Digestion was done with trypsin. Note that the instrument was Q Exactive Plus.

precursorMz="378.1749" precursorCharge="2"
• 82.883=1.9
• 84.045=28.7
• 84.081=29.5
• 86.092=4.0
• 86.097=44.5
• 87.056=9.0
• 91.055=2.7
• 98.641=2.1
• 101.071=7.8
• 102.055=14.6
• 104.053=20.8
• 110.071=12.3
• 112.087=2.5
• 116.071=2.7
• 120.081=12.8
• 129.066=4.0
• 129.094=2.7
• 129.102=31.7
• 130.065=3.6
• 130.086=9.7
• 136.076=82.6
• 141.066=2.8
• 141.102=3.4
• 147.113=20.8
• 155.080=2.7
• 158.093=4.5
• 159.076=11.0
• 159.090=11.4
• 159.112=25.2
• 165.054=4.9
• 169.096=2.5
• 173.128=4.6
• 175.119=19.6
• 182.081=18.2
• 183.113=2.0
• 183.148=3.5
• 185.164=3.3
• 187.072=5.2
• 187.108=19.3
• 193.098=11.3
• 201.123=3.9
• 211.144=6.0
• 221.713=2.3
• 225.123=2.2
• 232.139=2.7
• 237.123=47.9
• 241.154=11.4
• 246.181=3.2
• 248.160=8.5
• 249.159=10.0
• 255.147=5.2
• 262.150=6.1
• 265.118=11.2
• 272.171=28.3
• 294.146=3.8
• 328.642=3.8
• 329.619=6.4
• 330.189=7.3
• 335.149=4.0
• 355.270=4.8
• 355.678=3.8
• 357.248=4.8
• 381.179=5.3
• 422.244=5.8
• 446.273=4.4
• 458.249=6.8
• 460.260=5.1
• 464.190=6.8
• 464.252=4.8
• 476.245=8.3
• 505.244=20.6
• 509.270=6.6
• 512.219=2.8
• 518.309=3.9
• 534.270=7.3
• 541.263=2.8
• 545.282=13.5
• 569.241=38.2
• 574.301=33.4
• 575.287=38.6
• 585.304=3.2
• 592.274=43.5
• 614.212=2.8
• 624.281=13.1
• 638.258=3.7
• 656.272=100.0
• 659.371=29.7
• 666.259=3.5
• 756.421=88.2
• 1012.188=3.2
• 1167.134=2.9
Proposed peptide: VSGMSM[Oxidation]K 0.99
Modified residues: oxidation on M6 | Calculated mass: 754.3353 Da | Mass error: -0.1 ppm | Matched intensity: 32% | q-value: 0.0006 | Precursor neutral mass: 754.335 Da | Residues whose order the peaks leave open: none
Annotation:
y1 +K: 147.11
y2 +M[Oxidation]: 294.15
y3 +S: 381.18
y4 +M: 512.22
y5 +G: 569.24
y6 +S: 656.27
y6++: 328.64
b2 +VS: 187.11
y1-H2O: 129.10
y1-NH3: 130.09
y5-CH4SO: 505.24
y6-CH4SO: 592.27
y6-H2O: 638.26
b2-H2O: 169.10
a2: 159.11
Imm-K-NH3: 84.08
Imm-M: 104.05